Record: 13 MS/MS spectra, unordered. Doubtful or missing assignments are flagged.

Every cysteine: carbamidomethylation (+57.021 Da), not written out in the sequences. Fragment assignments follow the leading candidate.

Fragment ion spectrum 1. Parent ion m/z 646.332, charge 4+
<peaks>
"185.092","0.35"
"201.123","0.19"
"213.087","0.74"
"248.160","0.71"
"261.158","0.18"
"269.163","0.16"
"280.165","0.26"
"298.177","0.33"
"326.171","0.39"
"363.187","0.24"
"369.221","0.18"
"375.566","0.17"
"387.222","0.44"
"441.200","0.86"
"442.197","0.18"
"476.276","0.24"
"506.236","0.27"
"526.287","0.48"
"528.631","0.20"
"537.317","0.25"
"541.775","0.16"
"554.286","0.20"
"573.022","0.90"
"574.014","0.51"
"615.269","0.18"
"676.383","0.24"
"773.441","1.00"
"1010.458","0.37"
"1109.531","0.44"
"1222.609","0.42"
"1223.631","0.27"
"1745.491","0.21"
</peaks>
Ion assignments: {"y2": 248.160, "y3": 363.187, "y4": 476.276, "y6": 676.383, "y7": 773.441, "y7^2": 387.222, "b10": 1010.458, "b11": 1109.531, "b12": 1222.609, "b5-NH3": 442.197, "int PSI-H2O": 280.165, "int PSI": 298.177, "int LPD": 326.171, "int PDID": 441.200, "int PSIID": 526.287}
Sequence: VSGQSTQHQGVLPDIDFPSIIDTK
Estimated probability: 0.90
Elemental formula: C113H180N30O39
Monoisotopic mass: 2581.3024 Da
Measured neutral mass: 2581.299 Da
Order not fixed by the main ion series: V1-G10, P13-F17, S19-I20, T23-K24

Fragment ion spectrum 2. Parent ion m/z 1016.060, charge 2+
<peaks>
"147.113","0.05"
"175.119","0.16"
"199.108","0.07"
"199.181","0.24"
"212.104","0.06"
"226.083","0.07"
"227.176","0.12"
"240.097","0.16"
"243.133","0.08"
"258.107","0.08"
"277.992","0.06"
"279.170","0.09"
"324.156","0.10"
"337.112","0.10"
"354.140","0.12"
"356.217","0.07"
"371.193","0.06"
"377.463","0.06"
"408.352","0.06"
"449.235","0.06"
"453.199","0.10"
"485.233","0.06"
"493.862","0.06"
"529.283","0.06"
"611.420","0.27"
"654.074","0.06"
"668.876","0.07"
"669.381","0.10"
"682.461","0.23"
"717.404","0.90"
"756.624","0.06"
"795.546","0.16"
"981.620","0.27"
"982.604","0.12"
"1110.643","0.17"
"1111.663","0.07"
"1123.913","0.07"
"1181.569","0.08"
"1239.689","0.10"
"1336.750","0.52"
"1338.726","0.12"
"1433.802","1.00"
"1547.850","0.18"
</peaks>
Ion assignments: {"y1": 175.119, "y5": 611.420, "y6": 682.461, "y7": 795.546, "y9": 981.620, "y10": 1110.643, "y11": 1239.689, "y12": 1336.750, "y12^2": 668.876, "y13": 1433.802, "y13^2": 717.404, "y14": 1547.850, "b2": 227.176, "b3": 356.217, "a2": 199.181, "int NP": 212.104, "int EQ-H2O": 240.097, "int LE": 243.133, "int EQ": 258.107, "int PPE": 324.156, "int LEQ": 371.193, "int PPEE": 453.199, "int LEQN": 485.233, "y12^2 isotope": 669.381}
Sequence: LLEQNPPEEGEIAPILLR
Estimated probability: 0.99
Elemental formula: C91H151N23O29
Monoisotopic mass: 2030.1048 Da
Measured neutral mass: 2030.105 Da
Order not fixed by the main ion series: G10-E11, P14-L17

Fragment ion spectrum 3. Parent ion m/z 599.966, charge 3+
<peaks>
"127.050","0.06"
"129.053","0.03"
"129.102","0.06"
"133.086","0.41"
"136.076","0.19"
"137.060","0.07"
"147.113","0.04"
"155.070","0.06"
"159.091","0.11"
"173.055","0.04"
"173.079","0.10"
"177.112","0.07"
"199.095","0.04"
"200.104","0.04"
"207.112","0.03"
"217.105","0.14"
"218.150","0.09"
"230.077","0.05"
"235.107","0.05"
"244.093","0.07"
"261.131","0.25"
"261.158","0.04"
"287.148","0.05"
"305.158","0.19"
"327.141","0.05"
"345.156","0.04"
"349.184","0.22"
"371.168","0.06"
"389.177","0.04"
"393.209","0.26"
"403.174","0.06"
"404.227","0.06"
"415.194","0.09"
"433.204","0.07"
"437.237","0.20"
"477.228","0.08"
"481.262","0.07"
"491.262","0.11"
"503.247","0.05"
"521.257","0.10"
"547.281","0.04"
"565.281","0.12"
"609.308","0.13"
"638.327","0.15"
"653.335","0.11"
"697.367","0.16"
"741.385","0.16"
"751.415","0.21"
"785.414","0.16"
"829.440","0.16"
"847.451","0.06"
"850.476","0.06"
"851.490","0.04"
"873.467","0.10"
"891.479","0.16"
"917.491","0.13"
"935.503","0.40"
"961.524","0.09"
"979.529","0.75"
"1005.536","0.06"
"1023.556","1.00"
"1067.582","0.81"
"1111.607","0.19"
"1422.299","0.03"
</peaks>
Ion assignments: {"y1": 147.113, "y2": 218.150, "y3": 404.227, "y4": 491.262, "y5": 638.327, "y6": 751.415, "y7": 850.476, "b2": 173.055, "b3": 244.093, "y1-H2O": 129.102, "Imm-Y": 136.076, "Imm-W": 159.091}
Sequence: GDAYAQDNLVLFSWAK
Estimated probability: 0.90
Elemental formula: C83H120N20O25
Monoisotopic mass: 1796.8733 Da
Measured neutral mass: 1796.876 Da
Order not fixed by the main ion series: G1-D2, Y4-L9

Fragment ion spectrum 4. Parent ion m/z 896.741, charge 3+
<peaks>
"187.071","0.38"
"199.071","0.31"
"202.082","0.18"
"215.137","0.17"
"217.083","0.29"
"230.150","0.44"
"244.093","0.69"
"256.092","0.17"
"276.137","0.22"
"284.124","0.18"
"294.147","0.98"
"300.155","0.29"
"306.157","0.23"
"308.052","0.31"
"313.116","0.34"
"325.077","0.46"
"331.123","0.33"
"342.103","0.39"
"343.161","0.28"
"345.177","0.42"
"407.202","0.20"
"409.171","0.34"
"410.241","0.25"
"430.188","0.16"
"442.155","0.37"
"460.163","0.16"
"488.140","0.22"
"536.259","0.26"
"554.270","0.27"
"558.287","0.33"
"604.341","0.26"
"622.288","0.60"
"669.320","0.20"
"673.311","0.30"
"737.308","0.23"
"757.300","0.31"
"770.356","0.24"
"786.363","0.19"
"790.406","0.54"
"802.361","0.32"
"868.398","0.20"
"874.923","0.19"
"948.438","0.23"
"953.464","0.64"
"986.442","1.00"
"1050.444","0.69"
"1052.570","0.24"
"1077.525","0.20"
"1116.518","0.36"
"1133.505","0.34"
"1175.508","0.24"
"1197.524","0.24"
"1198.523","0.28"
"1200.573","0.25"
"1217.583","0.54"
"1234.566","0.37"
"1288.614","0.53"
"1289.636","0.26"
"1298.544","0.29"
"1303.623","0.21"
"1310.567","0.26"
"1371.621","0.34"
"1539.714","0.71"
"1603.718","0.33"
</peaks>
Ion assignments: {"y2": 294.147, "y3": 409.171, "y6": 622.288, "y7": 737.308, "y10": 1050.444, "y11": 1197.524, "y12": 1298.544, "y15": 1603.718, "y15^2": 802.361, "b3": 300.155, "y2-CH4SO": 230.150, "y2-H2O": 276.137, "y3-CH4SO": 345.177, "y6-CH4SO": 558.287, "y7-CH4SO": 673.311, "y10-CH4SO": 986.442, "y11-CH4SO": 1133.505, "y12-CH4SO": 1234.566, "y13-CH4SO": 1371.621, "y15-CH4SO": 1539.714, "y15-CH4SO^2": 770.356, "y11 isotope": 1198.523}
Sequence: GIESGGEVENLPAHTFPTDDGGVDM(ox)K
Estimated probability: 0.90
Elemental formula: C113H174N30O44S
Monoisotopic mass: 2687.2021 Da
Measured neutral mass: 2687.201 Da
Order not fixed by the main ion series: G1-E3, S4-L11, P12-H14, P17-D19, G21-V23, M25-K26

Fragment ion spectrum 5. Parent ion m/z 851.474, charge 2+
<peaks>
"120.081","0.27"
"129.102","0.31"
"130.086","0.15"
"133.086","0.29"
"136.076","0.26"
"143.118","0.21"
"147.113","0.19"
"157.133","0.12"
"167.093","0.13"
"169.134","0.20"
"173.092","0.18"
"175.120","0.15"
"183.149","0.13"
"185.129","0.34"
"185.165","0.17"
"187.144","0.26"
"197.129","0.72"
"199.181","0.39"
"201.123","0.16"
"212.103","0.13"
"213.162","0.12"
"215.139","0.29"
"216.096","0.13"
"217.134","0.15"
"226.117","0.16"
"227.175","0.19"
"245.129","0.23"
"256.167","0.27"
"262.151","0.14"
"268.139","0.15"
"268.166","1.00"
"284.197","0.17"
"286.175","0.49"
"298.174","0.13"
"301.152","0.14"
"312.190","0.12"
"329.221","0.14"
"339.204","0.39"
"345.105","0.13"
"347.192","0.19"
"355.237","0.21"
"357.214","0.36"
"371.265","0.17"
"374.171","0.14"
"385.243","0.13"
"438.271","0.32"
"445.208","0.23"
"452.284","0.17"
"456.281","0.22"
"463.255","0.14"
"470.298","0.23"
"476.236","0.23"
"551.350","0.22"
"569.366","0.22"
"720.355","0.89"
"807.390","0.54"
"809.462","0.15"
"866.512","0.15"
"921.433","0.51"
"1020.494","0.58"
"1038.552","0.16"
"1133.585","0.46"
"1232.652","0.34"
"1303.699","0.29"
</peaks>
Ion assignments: {"y1": 147.113, "y3": 347.192, "y4": 476.236, "y6": 720.355, "y7": 807.390, "y8": 921.433, "y9": 1020.494, "y10": 1133.585, "y11": 1232.652, "y12": 1303.699, "b2": 215.139, "b3": 286.175, "b5": 470.298, "b6": 569.366, "y1-H2O": 129.102, "y1-NH3": 130.086, "b2-H2O": 197.129, "b3-H2O": 268.166, "b5-H2O": 452.284, "b6-H2O": 551.350, "a2": 187.144, "int AL-CO": 157.133, "int TA": 173.092, "int AL": 185.129, "int VL-CO": 185.165, "int VL": 213.162, "int PF-CO": 217.134, "int PF": 245.129, "int ALA": 256.167, "int LAV": 284.197, "int VNS": 301.152, "int ALAV": 355.237, "int TALA": 357.214, "int PFE": 374.171, "int PFEA": 445.208, "Imm-F": 120.081}
Sequence: LTALAVLVNSPFEAEK
Estimated probability: 0.99
Elemental formula: C78H128N18O24
Monoisotopic mass: 1700.9349 Da
Measured neutral mass: 1700.933 Da
Order not fixed by the main ion series: L1-T2, P11-F12, A14-E15

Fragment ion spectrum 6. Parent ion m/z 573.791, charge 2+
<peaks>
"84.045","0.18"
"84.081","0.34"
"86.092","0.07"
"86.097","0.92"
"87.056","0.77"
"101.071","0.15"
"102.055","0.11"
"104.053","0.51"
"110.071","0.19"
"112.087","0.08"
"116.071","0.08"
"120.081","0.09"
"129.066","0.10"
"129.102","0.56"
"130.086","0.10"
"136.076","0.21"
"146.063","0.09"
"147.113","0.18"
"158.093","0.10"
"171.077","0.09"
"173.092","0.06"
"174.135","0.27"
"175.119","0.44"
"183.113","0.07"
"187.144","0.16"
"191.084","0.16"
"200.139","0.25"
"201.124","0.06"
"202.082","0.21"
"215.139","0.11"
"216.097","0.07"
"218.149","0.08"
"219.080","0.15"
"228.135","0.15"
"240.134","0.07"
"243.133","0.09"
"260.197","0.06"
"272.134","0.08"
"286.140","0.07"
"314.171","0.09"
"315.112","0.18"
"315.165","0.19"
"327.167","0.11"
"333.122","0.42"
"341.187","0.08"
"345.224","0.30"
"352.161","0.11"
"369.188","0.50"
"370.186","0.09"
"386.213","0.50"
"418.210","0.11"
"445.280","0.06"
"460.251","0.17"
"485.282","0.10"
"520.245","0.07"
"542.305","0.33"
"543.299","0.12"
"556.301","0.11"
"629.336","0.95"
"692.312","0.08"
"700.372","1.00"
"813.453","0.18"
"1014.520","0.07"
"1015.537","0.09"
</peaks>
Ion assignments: nothing assigned
Sequence: no peptide assigned
Measured neutral mass: 1145.567 Da

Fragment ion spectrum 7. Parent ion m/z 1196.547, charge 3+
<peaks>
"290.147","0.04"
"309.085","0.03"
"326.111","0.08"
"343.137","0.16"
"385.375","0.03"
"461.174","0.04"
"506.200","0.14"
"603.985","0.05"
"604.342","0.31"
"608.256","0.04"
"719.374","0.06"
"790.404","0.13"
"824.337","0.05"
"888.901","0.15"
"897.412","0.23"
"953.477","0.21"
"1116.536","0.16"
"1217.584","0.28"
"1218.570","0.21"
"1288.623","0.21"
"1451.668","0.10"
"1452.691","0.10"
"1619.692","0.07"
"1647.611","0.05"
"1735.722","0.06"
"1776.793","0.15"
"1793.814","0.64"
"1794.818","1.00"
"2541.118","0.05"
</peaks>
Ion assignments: nothing assigned
Sequence: no confident match
Measured neutral mass: 3586.619 Da

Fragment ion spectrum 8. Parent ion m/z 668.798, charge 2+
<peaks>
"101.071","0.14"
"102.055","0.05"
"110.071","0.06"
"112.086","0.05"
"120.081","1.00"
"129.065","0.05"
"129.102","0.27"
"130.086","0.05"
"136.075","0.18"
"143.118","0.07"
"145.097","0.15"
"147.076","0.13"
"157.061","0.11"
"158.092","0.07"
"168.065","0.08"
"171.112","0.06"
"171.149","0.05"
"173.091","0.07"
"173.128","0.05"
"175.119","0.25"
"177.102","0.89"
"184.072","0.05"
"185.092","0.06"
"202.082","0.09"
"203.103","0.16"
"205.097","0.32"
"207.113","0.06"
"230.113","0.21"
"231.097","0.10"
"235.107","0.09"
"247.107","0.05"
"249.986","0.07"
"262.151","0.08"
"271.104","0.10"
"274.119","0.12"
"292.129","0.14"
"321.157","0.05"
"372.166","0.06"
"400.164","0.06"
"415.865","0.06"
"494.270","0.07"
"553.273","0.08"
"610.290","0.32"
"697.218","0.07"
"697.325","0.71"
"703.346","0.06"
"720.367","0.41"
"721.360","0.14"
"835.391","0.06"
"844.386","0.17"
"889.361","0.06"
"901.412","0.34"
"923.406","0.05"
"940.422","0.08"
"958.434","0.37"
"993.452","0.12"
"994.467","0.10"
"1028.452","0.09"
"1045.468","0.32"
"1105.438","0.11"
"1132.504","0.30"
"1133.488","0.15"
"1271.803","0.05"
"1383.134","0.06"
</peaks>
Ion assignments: nothing assigned
Sequence: unassigned
Measured neutral mass: 1335.581 Da

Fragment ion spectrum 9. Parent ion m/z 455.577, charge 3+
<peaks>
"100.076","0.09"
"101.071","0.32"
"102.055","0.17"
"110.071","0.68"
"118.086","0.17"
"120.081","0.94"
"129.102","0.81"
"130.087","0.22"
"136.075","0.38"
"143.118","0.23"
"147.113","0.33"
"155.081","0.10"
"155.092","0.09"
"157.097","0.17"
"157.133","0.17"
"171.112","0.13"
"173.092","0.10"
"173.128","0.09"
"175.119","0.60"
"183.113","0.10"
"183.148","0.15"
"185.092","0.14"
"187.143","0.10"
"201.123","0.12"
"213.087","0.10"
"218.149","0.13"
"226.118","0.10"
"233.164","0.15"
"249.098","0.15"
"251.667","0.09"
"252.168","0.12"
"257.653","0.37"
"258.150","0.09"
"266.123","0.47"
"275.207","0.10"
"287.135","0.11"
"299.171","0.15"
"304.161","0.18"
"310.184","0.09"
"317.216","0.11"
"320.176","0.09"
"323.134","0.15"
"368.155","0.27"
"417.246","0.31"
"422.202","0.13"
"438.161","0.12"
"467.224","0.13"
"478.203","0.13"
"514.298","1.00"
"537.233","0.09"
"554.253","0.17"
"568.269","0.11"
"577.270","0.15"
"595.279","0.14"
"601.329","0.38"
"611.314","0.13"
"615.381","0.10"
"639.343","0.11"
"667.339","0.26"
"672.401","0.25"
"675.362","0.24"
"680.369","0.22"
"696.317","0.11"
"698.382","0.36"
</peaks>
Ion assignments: {"y1": 147.113, "y6": 675.362, "b2": 266.123, "b4": 478.203, "b5": 577.270, "y1-H2O": 129.102, "y1-NH3": 130.087, "b2-NH3": 249.098, "Imm-Q": 101.071, "Imm-E": 102.055, "Imm-H": 110.071}
Sequence: HQPDVIGLQETK
Estimated probability: 0.75
Measured neutral mass: 1363.709 Da

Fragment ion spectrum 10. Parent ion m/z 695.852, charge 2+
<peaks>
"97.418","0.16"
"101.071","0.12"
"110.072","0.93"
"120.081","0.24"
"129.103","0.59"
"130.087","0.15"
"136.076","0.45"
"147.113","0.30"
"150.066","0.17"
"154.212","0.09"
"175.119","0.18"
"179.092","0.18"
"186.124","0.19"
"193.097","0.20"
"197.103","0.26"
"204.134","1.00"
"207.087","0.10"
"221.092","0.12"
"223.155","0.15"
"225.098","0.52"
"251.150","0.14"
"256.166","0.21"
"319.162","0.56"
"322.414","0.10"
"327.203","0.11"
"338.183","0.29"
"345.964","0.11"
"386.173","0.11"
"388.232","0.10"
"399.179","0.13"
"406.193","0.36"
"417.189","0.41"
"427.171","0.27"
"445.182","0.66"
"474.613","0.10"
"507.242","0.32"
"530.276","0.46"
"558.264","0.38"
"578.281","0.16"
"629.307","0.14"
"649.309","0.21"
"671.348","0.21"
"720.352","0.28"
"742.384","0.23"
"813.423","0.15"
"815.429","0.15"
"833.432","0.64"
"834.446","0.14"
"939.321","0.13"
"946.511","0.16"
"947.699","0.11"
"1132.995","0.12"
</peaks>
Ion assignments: {"y1": 175.119, "y2": 338.183, "y4": 558.264, "y5": 671.348, "b2": 225.098, "b7": 720.352, "b8": 833.432, "b2-H2O": 207.087, "b8-H2O": 815.429, "a2": 197.103, "Imm-Q": 101.071, "Imm-H": 110.072, "Imm-Y": 136.076}
Sequence: HSGPRGQIYGYR
Estimated probability: 0.75
Measured neutral mass: 1389.689 Da

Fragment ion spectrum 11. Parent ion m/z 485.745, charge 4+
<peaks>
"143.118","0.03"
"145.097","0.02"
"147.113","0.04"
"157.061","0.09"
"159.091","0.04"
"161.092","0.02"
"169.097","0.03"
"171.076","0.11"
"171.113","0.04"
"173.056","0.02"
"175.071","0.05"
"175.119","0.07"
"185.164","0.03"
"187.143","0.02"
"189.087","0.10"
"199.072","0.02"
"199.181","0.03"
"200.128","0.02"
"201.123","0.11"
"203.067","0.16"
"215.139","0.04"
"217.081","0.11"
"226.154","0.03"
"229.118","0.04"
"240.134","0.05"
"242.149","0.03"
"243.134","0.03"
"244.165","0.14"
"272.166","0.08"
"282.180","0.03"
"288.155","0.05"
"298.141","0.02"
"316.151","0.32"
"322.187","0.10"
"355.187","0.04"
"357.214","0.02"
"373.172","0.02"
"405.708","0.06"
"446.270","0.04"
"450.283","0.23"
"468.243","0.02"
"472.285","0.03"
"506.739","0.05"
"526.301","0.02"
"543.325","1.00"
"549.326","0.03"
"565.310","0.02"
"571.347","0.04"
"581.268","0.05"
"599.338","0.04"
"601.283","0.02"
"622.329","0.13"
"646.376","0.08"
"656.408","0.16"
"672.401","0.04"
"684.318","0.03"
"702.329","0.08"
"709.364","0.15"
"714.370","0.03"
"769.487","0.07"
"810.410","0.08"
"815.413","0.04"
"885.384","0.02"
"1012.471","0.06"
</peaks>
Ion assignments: nothing assigned
Sequence: no reliable match
Measured neutral mass: 1938.951 Da

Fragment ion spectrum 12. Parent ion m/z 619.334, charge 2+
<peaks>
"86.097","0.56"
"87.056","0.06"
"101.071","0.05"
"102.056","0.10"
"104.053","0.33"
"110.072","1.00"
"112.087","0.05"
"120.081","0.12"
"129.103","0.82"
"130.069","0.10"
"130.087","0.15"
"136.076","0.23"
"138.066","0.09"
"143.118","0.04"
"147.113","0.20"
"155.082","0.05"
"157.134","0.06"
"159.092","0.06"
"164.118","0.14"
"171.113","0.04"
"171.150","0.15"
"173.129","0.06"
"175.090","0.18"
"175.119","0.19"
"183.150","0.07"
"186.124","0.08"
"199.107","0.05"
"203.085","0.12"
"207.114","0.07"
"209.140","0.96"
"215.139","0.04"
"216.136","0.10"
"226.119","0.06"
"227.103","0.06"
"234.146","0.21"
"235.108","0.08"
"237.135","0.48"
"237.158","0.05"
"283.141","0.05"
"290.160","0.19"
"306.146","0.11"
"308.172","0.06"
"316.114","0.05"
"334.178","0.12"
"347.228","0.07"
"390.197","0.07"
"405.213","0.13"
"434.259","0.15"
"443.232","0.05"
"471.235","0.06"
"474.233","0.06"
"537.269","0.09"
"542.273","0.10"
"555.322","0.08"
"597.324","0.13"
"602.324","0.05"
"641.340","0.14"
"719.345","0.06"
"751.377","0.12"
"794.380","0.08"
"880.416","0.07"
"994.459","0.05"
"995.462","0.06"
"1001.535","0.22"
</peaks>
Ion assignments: nothing assigned
Sequence: unknown
Measured neutral mass: 1236.653 Da

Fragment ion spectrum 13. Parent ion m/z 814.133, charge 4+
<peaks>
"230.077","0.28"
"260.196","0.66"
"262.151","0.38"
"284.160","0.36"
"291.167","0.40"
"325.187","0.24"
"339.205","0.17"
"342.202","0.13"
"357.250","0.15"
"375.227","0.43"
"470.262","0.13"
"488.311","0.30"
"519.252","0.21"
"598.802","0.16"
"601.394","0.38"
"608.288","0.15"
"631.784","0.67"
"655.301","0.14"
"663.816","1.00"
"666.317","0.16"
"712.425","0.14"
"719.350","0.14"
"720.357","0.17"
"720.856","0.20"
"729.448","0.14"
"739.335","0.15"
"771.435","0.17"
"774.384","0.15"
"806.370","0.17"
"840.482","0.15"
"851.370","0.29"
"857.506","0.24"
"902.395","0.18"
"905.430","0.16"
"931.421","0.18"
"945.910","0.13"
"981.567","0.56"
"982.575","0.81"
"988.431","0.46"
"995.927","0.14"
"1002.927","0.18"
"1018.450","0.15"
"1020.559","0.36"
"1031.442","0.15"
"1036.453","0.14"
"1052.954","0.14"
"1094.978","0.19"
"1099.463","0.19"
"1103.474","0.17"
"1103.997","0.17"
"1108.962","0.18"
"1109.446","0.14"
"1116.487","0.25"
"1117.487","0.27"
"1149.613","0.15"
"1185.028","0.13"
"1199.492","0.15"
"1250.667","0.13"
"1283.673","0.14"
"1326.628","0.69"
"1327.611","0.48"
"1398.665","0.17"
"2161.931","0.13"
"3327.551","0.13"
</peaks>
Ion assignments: nothing assigned
Sequence: no confident match
Measured neutral mass: 3252.503 Da

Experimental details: Enzymatic digestion was performed using trypsin. Fragmentation: HCD; instrument: Q Exactive.